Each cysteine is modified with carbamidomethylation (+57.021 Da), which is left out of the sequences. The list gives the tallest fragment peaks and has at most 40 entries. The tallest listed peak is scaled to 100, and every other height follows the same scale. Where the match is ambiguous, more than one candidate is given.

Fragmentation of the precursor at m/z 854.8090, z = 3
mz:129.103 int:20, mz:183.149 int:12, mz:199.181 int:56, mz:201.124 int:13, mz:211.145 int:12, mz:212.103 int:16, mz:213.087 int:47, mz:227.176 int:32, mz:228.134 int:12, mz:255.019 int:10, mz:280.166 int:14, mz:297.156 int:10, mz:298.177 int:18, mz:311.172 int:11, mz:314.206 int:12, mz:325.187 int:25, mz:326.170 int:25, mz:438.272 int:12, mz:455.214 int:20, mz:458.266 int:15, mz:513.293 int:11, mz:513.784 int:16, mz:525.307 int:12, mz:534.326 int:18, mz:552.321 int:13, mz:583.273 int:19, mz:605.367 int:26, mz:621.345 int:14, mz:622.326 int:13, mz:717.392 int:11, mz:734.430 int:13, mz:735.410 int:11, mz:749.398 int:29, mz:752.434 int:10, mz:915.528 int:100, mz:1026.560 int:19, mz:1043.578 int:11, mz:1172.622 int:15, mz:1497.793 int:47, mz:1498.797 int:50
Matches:
#1 ILSPLNLNSIPDIEQPNVASATKK	fairly confident
Precursor mass error: -0.5 ppm; Bond coverage: 8 of 23; Species: Homo sapiens; Observed mass: 2561.405 Da; Order not shown by the fragments: P4-I10, P11-I13, P16-V18, S20-K24
Explained peaks:
mz:129.103 int:20 y1-H2O+, mz:183.149 int:12 internal PL-CO, mz:199.181 int:56 a2+, mz:201.124 int:13 internal LS, mz:211.145 int:12 internal PL, mz:212.103 int:16 internal PN, mz:213.087 int:47 internal PD, mz:227.176 int:32 b2+, mz:228.134 int:12 internal LN, mz:255.019 int:10 none, mz:280.166 int:14 internal LSP-H2O, mz:297.156 int:10 none, mz:298.177 int:18 internal LSP, mz:311.172 int:11 internal PNV, mz:314.206 int:12 b3+, mz:325.187 int:25 internal PLN, mz:326.170 int:25 internal IPD, mz:438.272 int:12 internal PLNL, mz:455.214 int:20 internal PDIE, mz:458.266 int:15 y9++, mz:513.293 int:11 y10-H2O++, mz:513.784 int:16 y10-NH3++, mz:525.307 int:12 none, mz:534.326 int:18 y5+, mz:552.321 int:13 none, mz:583.273 int:19 internal PDIEQ, mz:605.367 int:26 y6+, mz:621.345 int:14 none, mz:622.326 int:13 none, mz:717.392 int:11 none, mz:734.430 int:13 none, mz:735.410 int:11 none, mz:749.398 int:29 y14++, mz:752.434 int:10 none, mz:915.528 int:100 y9+, mz:1026.560 int:19 y10-NH3+, mz:1043.578 int:11 y10+, mz:1172.622 int:15 y11+, mz:1497.793 int:47 y14+, mz:1498.797 int:50 y14+ isotope

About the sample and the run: Sample source (organism): Homo sapiens. Fragmentation type: HCD.